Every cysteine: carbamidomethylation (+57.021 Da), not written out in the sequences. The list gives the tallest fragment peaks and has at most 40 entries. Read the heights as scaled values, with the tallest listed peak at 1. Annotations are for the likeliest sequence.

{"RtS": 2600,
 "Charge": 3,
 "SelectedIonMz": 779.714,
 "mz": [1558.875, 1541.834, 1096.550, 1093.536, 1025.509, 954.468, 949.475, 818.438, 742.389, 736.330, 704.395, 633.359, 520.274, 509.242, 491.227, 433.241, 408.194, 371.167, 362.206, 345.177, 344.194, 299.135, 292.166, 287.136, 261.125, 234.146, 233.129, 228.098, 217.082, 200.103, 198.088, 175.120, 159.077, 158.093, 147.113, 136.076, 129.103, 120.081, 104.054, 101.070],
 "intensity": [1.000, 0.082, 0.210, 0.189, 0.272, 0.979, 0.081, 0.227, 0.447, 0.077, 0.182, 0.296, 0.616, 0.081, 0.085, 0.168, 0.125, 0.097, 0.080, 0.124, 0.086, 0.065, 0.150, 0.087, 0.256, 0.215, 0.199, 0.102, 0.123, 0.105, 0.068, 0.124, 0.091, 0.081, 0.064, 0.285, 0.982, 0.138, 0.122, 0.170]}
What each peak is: 147.11 y_1; 234.15 y_2; 362.21 y_3; 433.24 y_4; 520.27 y_5; 633.36 y_6; 704.40 y_7; 818.44 y_8; 949.48 y_9; 1093.54 y_11; 292.17 b_2; 129.10 y_1-H2O; 344.19 y_3-H2O; 345.18 y_3-NH3; 287.14 int. SAQ; 408.19 int. PYF; 509.24 int. PYFT; 101.07 Imm-Q; 104.05 Imm-M; 120.08 Imm-F; 136.08 Imm-Y
Top hit: YKPYFTTGSAQGSMNAISAQSK, almost certain, 99%
Molecular formula: C102H157N27O34S
Explained intensity: 50%
Cleavages seen: 11 of 21
Precursor neutral mass: 2336.120 Da
Order not fixed by the main ion series: Y1-K2, P3-Q11, G12-S13
Further peaks fit a co-eluting peptide: TDSGTAAPDGLYAYR, charge 2, m/z 779.36; its peaks: 175.12 y_1; 217.08 b_2; 742.39 y_6; 954.47 y_8; 1025.51 y_9; 1096.55 y_10

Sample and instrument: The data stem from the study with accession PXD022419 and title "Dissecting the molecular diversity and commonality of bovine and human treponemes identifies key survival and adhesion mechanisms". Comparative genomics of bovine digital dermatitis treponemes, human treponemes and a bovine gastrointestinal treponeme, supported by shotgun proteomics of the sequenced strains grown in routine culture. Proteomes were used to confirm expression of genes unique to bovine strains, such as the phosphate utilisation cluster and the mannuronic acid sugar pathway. Sample conditions: material: cell pellet. Proteins were cut into peptides with trypsin. For these measurements the instrument was Q Exactive.